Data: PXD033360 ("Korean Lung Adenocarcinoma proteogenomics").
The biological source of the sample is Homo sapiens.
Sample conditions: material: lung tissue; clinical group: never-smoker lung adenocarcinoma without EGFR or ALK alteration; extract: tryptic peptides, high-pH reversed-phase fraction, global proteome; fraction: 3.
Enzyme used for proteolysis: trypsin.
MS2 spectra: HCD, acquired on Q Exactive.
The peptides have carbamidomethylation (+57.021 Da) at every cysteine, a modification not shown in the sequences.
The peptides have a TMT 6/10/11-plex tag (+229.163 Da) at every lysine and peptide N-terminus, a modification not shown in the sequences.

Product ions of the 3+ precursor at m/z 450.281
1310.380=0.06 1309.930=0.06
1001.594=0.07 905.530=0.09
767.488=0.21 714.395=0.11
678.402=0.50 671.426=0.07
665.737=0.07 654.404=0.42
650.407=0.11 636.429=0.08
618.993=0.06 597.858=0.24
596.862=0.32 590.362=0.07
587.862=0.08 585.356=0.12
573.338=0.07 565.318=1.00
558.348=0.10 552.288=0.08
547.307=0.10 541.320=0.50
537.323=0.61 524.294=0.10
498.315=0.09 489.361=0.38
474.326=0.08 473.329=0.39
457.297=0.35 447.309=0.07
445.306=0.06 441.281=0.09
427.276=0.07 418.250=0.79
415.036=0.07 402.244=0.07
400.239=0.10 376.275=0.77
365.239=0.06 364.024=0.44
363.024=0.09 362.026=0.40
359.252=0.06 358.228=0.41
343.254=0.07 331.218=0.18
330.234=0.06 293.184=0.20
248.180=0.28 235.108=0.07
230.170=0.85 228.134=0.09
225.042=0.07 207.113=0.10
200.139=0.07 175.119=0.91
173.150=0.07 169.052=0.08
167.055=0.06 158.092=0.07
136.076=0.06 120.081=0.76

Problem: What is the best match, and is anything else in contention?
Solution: TSFLLNLRR, probability 99%

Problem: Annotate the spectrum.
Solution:
175.119	y1
558.348	y4
671.426	y5
331.218	b1
418.250	b2
565.318	b3
678.402	b4
905.530	b6
587.862	b8²⁺
158.092	y1-NH3
427.276	y3-NH3
541.320	y4-NH3
654.404	y5-NH3
767.488	y6-NH3
400.239	b2-H2O
547.307	b3-H2O
1001.594	b7-NH3
537.323	a3
650.407	a4
200.139	int(LN-CO)
207.113	int(SF-CO)
228.134	int(LN)
235.108	int(SF)
120.081	immonium F
230.170	whole tag

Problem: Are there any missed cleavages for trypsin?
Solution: The count is 1, after R8.